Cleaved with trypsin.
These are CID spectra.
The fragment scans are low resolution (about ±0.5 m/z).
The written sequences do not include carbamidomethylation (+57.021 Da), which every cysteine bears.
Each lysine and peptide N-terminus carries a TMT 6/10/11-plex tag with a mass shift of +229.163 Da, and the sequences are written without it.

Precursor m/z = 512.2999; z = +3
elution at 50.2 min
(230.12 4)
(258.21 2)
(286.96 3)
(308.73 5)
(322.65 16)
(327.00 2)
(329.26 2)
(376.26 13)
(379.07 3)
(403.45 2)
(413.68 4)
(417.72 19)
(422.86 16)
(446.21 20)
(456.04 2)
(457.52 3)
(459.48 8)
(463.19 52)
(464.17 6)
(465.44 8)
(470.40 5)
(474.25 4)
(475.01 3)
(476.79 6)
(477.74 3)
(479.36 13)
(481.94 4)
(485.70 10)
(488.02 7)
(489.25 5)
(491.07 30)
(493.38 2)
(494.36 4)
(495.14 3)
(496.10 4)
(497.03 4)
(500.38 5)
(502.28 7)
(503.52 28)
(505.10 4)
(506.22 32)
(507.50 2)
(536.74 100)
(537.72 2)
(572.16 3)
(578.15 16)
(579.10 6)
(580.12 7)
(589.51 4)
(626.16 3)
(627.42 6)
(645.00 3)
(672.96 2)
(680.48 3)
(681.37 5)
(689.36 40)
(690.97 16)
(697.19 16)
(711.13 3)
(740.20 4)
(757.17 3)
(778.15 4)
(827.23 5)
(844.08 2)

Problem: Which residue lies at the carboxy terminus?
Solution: K = lysine.

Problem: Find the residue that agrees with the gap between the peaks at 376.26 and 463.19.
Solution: Difference 86.93, in line with serine (S) (residue mass 87.03).

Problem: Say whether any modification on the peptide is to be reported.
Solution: None.

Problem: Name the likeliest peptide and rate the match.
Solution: REEISLDSK
Match probability: 99%

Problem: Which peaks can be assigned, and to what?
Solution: 322.65 is b3²⁺; 376.26 is y1; 422.86 is b5²⁺; 446.21 is y6²⁺ or y2-NH3; 463.19 is y2; 464.17 is y2 13C; 479.36 is b6²⁺; 506.22 is parent-H2O³⁺; 536.74 is b7²⁺; 578.15 is y3; 579.10 is y3 13C

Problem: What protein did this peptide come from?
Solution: M-phase phosphoprotein 8 (Mphosph8, Q3TYA6), residues 467 to 475.

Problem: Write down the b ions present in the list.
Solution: b3, b5, b6 and b7.

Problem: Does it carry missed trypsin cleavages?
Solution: Yes, 1; the enzyme did not cut after R1.

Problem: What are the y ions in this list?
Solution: y1, y2 and y3.